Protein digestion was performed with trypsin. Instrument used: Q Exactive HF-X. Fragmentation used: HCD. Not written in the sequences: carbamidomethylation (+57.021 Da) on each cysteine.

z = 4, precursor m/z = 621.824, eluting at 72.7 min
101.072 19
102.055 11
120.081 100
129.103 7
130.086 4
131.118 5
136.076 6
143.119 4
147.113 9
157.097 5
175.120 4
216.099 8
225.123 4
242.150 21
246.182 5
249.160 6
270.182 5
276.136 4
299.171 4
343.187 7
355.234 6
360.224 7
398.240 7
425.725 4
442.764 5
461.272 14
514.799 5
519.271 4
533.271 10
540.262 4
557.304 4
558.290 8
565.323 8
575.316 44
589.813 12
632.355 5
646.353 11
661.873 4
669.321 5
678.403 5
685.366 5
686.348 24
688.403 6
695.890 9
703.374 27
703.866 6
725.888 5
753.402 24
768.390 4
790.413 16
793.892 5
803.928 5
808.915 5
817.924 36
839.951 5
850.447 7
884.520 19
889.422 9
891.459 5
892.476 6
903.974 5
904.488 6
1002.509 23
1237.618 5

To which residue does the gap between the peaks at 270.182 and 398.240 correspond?
Observed difference: 128.058. Matching residue: glutamine (Q). Residue mass: 128.059.

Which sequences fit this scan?
VGIQTDEKGHILVDEFQNTNVK (confidence 99%)

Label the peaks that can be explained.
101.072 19 Imm-Q
102.055 11 Imm-E
120.081 100 Imm-F
129.103 7 a_2+
130.086 4 y_1-NH3+
131.118 5 ?
136.076 6 ?
143.119 4 ?
147.113 9 y_1+
157.097 5 b_2+
175.120 4 ?
216.099 8 int NT
225.123 4 ?
242.150 21 int IQ
246.182 5 y_2+
249.160 6 ?
270.182 5 b_3+
276.136 4 int FQ
299.171 4 int GIQ
343.187 7 y_6-H2O++
355.234 6 ?
360.224 7 y_3+
398.240 7 b_4+
425.725 4 y_7++
442.764 5 ?
461.272 14 y_4+
514.799 5 ?
519.271 4 ?
533.271 10 b_10++
540.262 4 ?
557.304 4 y_5-H2O+
558.290 8 y_5-NH3+
565.323 8 ?
575.316 44 y_5+
589.813 12 b_11++
632.355 5 ?
646.353 11 b_12++
661.873 4 ?
669.321 5 ?
678.403 5 ?
685.366 5 y_6-H2O+
686.348 24 y_6-NH3+
688.403 6 ?
695.890 9 b_13++
703.374 27 y_6+
703.866 6 ?
725.888 5 ?
753.402 24 b_14++
768.390 4 ?
790.413 16 ?
793.892 5 ?
803.928 5 ?
808.915 5 b_15-H2O++
817.924 36 b_15++
839.951 5 ?
850.447 7 y_7+
884.520 19 ?
889.422 9 ?
891.459 5 b_16++
892.476 6 ?
903.974 5 ?
904.488 6 ?
1002.509 23 ?
1237.618 5 ?

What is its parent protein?
Glutathione reductase, mitochondrial (Gsr, P47791), residues 325 to 346.

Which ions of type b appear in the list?
b2, b3, b4, b10, b11, b12, b13, b14, b15 and b16.

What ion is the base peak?
m/z 120.081 represents Imm-F, namely the immonium ion of phenylalanine.